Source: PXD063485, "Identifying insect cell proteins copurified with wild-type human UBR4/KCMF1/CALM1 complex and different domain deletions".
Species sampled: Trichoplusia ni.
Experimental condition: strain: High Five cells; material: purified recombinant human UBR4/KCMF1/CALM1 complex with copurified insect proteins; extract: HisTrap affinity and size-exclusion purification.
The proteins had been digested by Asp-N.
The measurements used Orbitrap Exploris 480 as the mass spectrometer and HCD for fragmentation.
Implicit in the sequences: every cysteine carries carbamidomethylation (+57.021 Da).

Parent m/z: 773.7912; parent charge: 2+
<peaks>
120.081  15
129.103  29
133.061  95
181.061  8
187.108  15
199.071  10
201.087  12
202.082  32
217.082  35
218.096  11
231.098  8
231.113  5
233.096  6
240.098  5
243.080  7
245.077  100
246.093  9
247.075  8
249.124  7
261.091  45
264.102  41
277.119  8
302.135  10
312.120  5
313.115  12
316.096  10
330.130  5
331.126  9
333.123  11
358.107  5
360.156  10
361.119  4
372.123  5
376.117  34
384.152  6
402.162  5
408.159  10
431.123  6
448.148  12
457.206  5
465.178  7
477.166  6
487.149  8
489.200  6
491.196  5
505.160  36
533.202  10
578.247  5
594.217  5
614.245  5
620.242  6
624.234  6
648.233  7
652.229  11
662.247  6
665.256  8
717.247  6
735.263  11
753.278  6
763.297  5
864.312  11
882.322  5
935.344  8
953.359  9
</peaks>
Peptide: DEMEFTEAESNMN
Confidence: near certain
Modifications: none
Chemical formula: C61H91N15O28S2
Calculated mass: 1545.5599 Da
Precursor mass error: +5.1 ppm
Observed mass: 1545.568 Da
Order taken from the database: D1-E2, S10-N11
Identified fragments: 120.08 is Imm-F | 133.06 is y1+ | 201.09 is internal EA | 202.08 is internal SN | 217.08 is a2+ | 231.10 is internal TE | 231.11 is internal FT-H2O | 233.10 is internal EM-CO | 243.08 is internal EM-H2O | 245.08 is b2+ | 246.09 is y2-H2O+ | 247.08 is y2-NH3+ | 249.12 is internal FT | 261.09 is internal EM | 264.10 is y2+ | 277.12 is internal EF | 302.14 is internal TEA | 312.12 is internal EAE-H2O | 313.12 is internal ESN-H2O | 330.13 is internal EAE | 331.13 is internal ESN | 333.12 is internal SNM | 358.11 is b3-H2O+ | 361.12 is y3-NH3+ | 376.12 is b3+ | 402.16 is internal AESN | 408.16 is internal MEF | 448.15 is y4-NH3+ | 465.18 is y4+ | 477.17 is a4+ | 487.15 is b4-H2O+ | 505.16 is b4+ | 594.22 is y5+ | 624.23 is a5+ | 648.23 is y6-NH3+ | 652.23 is b5+ | 665.26 is y6+ | 735.26 is b6-H2O+ | 753.28 is b6+ | 864.31 is b7-H2O+ | 882.32 is b7+ | 935.34 is b8-H2O+ | 953.36 is b8+